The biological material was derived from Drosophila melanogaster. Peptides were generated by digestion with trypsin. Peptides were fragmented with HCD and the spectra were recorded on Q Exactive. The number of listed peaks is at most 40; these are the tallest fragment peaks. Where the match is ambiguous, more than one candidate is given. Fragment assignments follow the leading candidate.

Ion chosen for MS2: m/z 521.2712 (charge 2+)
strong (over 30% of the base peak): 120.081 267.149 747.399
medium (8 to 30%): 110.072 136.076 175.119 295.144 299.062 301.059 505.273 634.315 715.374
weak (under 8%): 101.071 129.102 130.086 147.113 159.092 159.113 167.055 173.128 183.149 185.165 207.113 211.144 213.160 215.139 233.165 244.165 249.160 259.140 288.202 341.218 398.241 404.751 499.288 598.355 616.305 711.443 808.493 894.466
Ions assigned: y1 at 175.119, y4 at 505.273, y5 at 634.315, y6 at 747.399, y7 at 894.466, b2 at 295.144, y2-NH3 at 259.140, y5-H2O at 616.305, a2 at 267.149, Q immonium at 101.071, F immonium at 120.081
First choice: FFIETQTR
Est. probability: 99%
Formula: C48H72N12O14 | Share of listed intensity explained: 61% | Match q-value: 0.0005 | Protein: Caprin homolog (Capr, Q9I7D3) | Organism: Drosophila melanogaster